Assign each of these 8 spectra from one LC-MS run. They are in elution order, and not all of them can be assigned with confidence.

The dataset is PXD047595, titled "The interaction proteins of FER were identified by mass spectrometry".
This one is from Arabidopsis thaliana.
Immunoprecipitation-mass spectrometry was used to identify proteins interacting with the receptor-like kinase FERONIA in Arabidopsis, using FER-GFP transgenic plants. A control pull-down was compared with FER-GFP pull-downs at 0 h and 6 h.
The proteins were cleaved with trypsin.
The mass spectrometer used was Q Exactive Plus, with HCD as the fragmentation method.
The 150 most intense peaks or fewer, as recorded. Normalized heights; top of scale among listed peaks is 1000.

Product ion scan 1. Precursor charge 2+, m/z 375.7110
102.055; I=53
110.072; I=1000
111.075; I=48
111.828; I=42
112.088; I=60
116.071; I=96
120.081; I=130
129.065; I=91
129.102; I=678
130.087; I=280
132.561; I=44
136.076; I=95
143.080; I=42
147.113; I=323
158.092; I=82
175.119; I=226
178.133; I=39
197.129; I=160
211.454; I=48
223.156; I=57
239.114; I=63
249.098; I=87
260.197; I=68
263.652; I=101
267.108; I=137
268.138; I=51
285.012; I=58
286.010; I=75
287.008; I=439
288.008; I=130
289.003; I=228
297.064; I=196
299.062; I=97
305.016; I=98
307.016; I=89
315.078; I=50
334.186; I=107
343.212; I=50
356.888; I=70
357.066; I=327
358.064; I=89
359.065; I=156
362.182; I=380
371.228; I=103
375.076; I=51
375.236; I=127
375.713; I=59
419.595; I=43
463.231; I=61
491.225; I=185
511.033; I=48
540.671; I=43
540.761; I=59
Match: no confident match

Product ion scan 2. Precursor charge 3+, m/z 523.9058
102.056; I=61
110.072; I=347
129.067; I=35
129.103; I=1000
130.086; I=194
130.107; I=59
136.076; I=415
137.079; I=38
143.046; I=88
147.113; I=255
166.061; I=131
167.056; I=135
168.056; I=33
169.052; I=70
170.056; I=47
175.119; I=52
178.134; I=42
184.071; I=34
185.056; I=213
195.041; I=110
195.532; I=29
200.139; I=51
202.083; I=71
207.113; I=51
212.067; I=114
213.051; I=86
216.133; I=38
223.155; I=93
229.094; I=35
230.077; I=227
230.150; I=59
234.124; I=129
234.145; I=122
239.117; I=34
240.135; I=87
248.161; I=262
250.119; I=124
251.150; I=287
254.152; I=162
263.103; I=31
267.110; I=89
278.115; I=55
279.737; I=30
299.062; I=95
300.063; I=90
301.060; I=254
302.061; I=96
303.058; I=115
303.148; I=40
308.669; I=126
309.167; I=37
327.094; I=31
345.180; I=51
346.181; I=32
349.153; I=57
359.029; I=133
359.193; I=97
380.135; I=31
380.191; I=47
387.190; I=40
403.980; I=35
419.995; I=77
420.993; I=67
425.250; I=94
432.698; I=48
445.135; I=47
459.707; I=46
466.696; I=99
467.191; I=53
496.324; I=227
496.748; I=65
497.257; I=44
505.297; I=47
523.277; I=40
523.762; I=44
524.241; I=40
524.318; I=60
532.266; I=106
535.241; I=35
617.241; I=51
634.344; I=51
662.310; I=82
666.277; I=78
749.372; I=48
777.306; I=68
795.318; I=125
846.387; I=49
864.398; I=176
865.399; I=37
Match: DNNYAKDDEKETK, probability 0.99
Residues the ladder does not order: D1-N2, N3-Y4, K10-E11
Peak assignments: 102.056 [imm(E)]; 129.103 [y1-H2O]; 130.086 [y1-NH3]; 130.107 [y1-H2O M+1]; 136.076 [imm(Y)]; 137.079 [imm(Y) M+1]; 147.113 [y1]; 202.083 [a2]; 212.067 [b2-H2O]; 213.051 [b2-NH3]; 230.077 [b2]; 230.150 [y2-H2O]; 248.161 [y2]; 308.669 [y5-H2O^2]; 327.094 [b3-NH3]; 349.153 [internal NYA]; 359.193 [y3-H2O]; 387.190 [internal EKE]; 432.698 [y7^2]; 496.748 [y8^2]; 505.297 [y4]; 532.266 [y9^2]; 634.344 [y5]; 662.310 [y11-NH3^2]; 749.372 [y6]; 846.387 [y7-H2O]; 864.398 [y7]; 865.399 [y7 M+1]

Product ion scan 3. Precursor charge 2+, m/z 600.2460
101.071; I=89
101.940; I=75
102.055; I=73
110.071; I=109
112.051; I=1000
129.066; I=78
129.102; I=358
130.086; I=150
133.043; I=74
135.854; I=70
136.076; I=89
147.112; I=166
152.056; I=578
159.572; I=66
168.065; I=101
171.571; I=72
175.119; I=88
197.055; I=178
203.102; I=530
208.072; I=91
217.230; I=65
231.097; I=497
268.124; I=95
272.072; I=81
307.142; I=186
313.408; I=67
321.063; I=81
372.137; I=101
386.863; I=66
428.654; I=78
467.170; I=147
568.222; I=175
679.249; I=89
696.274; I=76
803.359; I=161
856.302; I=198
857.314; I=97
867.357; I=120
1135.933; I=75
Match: TEIC(cam)QTC(cam)C(cam)K, probability 0.99
Residues the ladder does not order: T1-E2
Peak assignments: 101.071 [imm(Q)]; 102.055 [imm(E)]; 129.102 [y1-H2O]; 130.086 [y1-NH3]; 133.043 [imm(C(cam))]; 147.112 [y1]; 203.102 [a2]; 231.097 [b2]; 307.142 [y2]; 428.654 [y6^2]; 467.170 [y3]; 568.222 [y4]; 679.249 [y5-NH3]; 696.274 [y5]; 856.302 [y6]

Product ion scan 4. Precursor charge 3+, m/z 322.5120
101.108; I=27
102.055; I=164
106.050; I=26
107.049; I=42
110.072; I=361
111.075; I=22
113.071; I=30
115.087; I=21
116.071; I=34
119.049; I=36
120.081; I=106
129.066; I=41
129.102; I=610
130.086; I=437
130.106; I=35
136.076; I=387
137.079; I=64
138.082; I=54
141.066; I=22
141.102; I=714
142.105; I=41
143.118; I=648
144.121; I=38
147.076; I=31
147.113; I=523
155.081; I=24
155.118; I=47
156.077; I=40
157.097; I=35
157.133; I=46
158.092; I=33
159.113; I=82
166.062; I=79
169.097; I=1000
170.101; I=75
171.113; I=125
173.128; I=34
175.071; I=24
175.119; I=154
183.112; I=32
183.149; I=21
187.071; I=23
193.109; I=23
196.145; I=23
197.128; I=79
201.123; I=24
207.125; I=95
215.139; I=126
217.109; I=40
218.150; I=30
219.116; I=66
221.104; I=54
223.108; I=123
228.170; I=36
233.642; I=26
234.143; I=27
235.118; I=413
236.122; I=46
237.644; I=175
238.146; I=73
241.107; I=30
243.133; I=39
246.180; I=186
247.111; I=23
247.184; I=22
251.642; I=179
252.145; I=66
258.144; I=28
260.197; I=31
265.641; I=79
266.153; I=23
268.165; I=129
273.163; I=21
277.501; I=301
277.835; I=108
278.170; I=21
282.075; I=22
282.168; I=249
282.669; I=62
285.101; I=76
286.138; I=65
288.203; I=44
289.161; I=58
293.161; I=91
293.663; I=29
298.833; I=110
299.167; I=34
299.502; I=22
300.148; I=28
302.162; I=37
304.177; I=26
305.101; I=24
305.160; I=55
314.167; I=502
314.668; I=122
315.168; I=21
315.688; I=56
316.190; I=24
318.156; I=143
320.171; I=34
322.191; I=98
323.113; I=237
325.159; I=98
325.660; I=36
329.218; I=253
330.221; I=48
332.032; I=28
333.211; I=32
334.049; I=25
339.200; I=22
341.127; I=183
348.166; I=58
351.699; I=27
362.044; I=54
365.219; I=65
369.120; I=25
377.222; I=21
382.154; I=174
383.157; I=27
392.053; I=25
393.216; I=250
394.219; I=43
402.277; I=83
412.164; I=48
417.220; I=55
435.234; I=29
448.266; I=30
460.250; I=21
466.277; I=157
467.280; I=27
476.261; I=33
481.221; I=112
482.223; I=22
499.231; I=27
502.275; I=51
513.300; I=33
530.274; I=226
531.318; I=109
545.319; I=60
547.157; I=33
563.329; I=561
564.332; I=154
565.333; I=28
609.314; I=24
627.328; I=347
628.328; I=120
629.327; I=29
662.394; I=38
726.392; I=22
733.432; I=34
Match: APAVPHM(ox)VK, probability 0.99
Residues the ladder does not order: none
Peak assignments: 101.108 [imm(K)]; 110.072 [imm(H)]; 111.075 [imm(H) M+1]; 129.102 [y1-H2O]; 130.086 [y1-NH3]; 130.106 [y1-H2O M+1]; 141.102 [a2]; 142.105 [a2 M+1]; 147.113 [y1]; 169.097 [b2]; 170.101 [b2 M+1]; 228.170 [y2-H2O]; 233.642 [y4-CH4SO^2]; 246.180 [y2]; 247.184 [y2 M+1]; 265.641 [y4^2]; 268.165 [internal PAV]; 282.168 [y5-CH4SO^2]; 282.669 [y5-CH4SO^2 M+1]; 298.833 [y8^3]; 299.167 [y8^3 M+1]; 299.502 [y8^3 M+2]; 314.167 [y5^2]; 314.668 [y5^2 M+1]; 315.168 [y5^2 M+2]; 329.218 [y3-CH4SO]; 330.221 [y3-CH4SO M+1]; 339.200 [b4]; 365.219 [internal PAVP]; 382.154 [internal PHM(ox)]; 383.157 [internal PHM(ox) M+1]; 393.216 [y3]; 394.219 [y3 M+1]; 466.277 [y4-CH4SO]; 467.280 [y4-CH4SO M+1]; 481.221 [internal VPHM(ox)]; 482.223 [internal VPHM(ox) M+1]; 502.275 [internal PAVPH]; 530.274 [y4]; 563.329 [y5-CH4SO]; 564.332 [y5-CH4SO M+1]; 565.333 [y5-CH4SO M+2]; 627.328 [y5]; 628.328 [y5 M+1]; 629.327 [y5 M+2]; 662.394 [y6-CH4SO]; 726.392 [y6]; 733.432 [y7-CH4SO]

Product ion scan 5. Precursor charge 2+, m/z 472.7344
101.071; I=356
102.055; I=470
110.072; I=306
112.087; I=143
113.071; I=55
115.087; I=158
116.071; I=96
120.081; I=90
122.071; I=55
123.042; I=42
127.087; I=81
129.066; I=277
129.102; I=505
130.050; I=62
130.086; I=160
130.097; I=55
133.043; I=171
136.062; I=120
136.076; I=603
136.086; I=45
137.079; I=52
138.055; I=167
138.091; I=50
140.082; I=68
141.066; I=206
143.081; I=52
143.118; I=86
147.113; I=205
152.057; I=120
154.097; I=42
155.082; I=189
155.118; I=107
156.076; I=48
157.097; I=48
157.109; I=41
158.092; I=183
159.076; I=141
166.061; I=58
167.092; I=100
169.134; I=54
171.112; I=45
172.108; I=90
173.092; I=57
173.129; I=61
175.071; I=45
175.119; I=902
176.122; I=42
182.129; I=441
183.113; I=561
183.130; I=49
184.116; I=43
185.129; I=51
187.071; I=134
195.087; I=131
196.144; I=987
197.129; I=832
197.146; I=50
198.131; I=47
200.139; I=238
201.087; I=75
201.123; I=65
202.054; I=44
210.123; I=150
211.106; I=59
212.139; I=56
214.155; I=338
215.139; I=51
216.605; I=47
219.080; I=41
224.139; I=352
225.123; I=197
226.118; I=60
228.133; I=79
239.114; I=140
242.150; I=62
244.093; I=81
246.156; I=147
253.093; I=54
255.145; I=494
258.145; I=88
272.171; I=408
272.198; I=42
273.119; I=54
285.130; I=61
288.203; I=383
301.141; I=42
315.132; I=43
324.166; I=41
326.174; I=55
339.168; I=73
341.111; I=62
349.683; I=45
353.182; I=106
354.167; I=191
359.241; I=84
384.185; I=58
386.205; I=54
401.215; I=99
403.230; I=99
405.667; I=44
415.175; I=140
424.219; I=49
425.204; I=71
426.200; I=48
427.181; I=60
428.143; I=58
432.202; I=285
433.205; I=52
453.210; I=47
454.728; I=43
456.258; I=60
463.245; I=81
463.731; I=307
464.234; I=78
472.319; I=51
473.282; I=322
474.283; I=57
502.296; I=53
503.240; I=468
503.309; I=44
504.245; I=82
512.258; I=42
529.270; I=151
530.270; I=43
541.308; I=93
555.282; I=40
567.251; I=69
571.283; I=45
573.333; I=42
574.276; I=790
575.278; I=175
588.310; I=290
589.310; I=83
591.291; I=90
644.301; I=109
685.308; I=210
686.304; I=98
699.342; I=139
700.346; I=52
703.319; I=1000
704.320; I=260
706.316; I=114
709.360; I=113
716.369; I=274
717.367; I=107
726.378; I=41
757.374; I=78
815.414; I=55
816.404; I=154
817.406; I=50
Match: QLEAAC(cam)PR, probability 0.99
Residues the ladder does not order: none
Peak assignments: 101.071 [a1]; 102.055 [imm(E)]; 112.087 [imm(R-NH3)]; 133.043 [imm(C(cam))]; 157.109 [y1-H2O]; 158.092 [y1-NH3]; 175.119 [y1]; 176.122 [y1 M+1]; 214.155 [a2]; 224.139 [b2-H2O]; 225.123 [b2-NH3]; 242.150 [b2]; 255.145 [y2-NH3]; 272.171 [y2]; 353.182 [b3-H2O]; 354.167 [b3-NH3]; 415.175 [y3-NH3]; 424.219 [b4-H2O]; 425.204 [b4-NH3]; 432.202 [y3]; 433.205 [y3 M+1]; 463.731 [precursor-H2O^2]; 464.234 [precursor-H2O^2 M+1]; 503.240 [y4]; 504.245 [y4 M+1]; 574.276 [y5]; 575.278 [y5 M+1]; 685.308 [y6-H2O]; 703.319 [y6]; 704.320 [y6 M+1]; 816.404 [y7]; 817.406 [y7 M+1]

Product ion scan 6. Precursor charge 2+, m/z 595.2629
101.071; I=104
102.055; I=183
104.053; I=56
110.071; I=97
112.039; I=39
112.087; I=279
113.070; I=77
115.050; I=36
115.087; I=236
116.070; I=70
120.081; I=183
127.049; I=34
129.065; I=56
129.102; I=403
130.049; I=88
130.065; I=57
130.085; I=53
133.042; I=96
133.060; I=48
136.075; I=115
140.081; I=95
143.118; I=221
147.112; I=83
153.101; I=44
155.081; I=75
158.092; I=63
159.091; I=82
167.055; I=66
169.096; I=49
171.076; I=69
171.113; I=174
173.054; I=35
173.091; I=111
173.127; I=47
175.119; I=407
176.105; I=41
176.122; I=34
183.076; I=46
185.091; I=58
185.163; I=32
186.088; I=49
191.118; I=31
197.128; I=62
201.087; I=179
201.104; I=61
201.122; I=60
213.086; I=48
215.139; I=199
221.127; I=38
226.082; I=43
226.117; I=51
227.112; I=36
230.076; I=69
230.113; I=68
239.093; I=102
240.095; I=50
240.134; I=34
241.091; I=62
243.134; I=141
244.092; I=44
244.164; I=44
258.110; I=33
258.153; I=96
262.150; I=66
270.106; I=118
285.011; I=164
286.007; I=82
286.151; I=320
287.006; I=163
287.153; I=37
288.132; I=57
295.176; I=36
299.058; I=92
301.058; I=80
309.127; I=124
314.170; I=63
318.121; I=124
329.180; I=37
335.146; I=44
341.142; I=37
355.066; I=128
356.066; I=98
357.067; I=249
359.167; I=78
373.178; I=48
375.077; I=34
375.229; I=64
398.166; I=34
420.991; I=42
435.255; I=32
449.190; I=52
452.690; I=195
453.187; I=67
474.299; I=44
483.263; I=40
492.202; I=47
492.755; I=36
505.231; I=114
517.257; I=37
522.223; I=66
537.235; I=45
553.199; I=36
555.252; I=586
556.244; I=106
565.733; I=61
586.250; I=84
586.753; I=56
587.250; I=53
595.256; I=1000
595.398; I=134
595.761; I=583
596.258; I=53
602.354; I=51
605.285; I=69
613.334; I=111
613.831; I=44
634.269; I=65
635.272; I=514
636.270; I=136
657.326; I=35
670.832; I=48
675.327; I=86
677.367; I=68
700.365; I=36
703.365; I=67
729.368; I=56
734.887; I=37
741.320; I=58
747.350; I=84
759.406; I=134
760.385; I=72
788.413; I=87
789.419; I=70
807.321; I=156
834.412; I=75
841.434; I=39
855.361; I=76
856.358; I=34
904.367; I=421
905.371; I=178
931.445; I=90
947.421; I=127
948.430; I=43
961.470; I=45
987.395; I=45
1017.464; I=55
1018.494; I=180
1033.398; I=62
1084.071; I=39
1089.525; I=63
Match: (ac)-SRPGDWNC(cam)R, probability 0.99
Residues the ladder does not order: G4-D5
Peak assignments: 102.055 [a1]; 112.087 [imm(R-NH3)]; 130.049 [b1]; 133.042 [imm(C(cam))]; 158.092 [y1-NH3]; 159.091 [imm(W)]; 175.119 [y1]; 176.122 [y1 M+1]; 258.153 [a2]; 286.151 [b2]; 287.153 [b2 M+1]; 318.121 [y2-NH3]; 335.146 [y2]; 449.190 [y3]; 452.690 [y7^2]; 453.187 [y7^2 M+1]; 522.223 [y8-NH3^2]; 537.235 [b5-H2O]; 555.252 [b5]; 586.250 [precursor-H2O^2]; 586.753 [precursor-H2O^2 M+1]; 587.250 [precursor-H2O^2 M+2]; 635.272 [y4]; 636.270 [y4 M+1]; 807.321 [y6]; 904.367 [y7]; 905.371 [y7 M+1]

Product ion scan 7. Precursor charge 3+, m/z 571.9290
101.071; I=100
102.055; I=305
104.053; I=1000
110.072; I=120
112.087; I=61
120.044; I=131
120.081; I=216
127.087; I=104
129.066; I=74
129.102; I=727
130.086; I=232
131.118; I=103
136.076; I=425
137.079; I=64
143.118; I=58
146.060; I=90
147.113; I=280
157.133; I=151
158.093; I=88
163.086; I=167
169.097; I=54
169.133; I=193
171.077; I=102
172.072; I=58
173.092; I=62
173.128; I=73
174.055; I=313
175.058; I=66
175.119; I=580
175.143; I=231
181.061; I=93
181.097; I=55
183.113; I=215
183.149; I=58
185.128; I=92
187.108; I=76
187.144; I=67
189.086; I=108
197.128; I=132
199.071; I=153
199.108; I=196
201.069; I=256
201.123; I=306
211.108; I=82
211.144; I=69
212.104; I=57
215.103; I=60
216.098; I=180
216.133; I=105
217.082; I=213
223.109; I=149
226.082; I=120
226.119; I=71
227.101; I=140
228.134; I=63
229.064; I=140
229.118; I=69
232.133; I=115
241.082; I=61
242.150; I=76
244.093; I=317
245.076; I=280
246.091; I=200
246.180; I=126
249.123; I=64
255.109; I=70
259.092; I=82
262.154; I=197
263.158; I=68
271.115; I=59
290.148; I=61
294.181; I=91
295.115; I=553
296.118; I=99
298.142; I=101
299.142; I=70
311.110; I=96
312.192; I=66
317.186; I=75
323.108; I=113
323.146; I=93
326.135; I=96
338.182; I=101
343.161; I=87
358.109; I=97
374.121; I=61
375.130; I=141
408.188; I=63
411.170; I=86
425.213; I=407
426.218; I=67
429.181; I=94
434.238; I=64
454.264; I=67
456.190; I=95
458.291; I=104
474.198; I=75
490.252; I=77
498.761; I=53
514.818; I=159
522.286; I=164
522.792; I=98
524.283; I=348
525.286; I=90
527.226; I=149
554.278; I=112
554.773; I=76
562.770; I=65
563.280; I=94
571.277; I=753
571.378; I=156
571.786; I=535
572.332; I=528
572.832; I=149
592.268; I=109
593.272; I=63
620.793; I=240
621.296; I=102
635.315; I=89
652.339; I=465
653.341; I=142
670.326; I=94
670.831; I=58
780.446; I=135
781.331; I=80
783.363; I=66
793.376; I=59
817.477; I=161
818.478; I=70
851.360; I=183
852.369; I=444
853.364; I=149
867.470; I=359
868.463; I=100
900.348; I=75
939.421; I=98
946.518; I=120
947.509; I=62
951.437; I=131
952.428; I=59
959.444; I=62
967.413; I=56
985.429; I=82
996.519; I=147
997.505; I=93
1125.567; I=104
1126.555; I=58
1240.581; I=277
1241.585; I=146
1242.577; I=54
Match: MNEVDEESKQVSYR, probability 0.99
Residues the ladder does not order: M1-N2
Peak assignments: 101.071 [imm(Q)]; 102.055 [imm(E)]; 104.053 [imm(M)]; 112.087 [imm(R-NH3)]; 136.076 [imm(Y)]; 137.079 [imm(Y) M+1]; 158.093 [y1-NH3]; 175.119 [y1]; 229.064 [b2-NH3]; 246.091 [b2]; 338.182 [y2]; 343.161 [internal NEV]; 358.109 [b3-NH3]; 374.121 [internal DEE]; 375.130 [b3]; 408.188 [y3-NH3]; 425.213 [y3]; 426.218 [y3 M+1]; 434.238 [y7^2]; 456.190 [b4-H2O]; 474.198 [b4]; 490.252 [y8-NH3^2]; 498.761 [y8^2]; 524.283 [y4]; 525.286 [y4 M+1]; 554.278 [y9-H2O^2]; 563.280 [y9^2]; 620.793 [y10^2]; 621.296 [y10^2 M+1]; 635.315 [y5-NH3]; 652.339 [y5]; 653.341 [y5 M+1]; 670.326 [y11^2]; 670.831 [y11^2 M+1]; 780.446 [y6]; 783.363 [y13-NH3^2]; 867.470 [y7]; 996.519 [y8]; 1125.567 [y9]; 1240.581 [y10]; 1241.585 [y10 M+1]

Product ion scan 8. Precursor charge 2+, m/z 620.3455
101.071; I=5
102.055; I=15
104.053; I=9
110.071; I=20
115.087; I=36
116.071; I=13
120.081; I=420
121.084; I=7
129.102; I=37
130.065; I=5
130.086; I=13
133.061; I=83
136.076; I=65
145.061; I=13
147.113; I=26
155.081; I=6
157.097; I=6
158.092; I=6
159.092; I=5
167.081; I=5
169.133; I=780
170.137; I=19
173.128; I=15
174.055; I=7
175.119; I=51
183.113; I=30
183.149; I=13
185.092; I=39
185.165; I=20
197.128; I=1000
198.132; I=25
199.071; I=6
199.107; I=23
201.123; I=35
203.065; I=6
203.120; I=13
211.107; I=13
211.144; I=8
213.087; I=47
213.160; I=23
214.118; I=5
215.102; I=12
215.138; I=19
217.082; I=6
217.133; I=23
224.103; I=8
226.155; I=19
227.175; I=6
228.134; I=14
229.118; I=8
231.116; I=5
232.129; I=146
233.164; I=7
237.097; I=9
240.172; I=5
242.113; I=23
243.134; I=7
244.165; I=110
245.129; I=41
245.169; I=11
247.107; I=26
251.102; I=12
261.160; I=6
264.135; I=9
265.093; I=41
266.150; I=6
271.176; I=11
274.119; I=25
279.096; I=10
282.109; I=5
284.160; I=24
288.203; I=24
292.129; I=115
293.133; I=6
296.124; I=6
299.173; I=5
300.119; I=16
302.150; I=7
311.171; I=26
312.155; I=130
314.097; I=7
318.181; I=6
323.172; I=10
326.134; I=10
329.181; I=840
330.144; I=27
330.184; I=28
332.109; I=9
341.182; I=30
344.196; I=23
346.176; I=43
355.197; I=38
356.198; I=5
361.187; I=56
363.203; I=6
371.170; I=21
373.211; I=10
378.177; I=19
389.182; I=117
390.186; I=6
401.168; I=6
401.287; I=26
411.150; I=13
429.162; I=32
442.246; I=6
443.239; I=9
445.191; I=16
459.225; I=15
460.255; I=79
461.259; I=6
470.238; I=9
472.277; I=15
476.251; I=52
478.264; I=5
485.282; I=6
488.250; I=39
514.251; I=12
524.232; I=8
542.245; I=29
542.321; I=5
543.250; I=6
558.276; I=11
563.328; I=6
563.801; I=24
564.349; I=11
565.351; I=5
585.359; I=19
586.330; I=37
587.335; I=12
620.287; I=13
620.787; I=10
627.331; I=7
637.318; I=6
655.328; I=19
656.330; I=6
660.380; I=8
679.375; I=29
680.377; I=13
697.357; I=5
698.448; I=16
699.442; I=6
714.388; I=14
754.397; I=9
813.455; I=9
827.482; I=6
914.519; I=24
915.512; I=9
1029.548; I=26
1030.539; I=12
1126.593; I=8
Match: IPDSEIIVEPK, probability 0.90
Protein match: Protein FLUORESCENT IN BLUE LIGHT, chloroplastic (FLU, Q940U6)
Protein's organism: Arabidopsis thaliana
Residues the ladder does not order: none
Peak assignments: 102.055 [imm(E)]; 129.102 [y1-H2O]; 130.086 [y1-NH3]; 147.113 [y1]; 183.149 [a2]; 211.144 [b2]; 226.155 [y2-H2O]; 244.165 [y2]; 245.169 [y2 M+1]; 355.197 [y3-H2O]; 356.198 [y3-H2O M+1]; 373.211 [y3]; 472.277 [y4]; 514.251 [a5]; 524.232 [b5-H2O]; 542.245 [b5]; 543.250 [b5 M+1]; 563.801 [y10^2]; 585.359 [y5]; 627.331 [a6]; 637.318 [b6-H2O]; 655.328 [b6]; 656.330 [b6 M+1]; 698.448 [y6]; 827.482 [y7]; 914.519 [y8]; 1029.548 [y9]; 1126.593 [y10]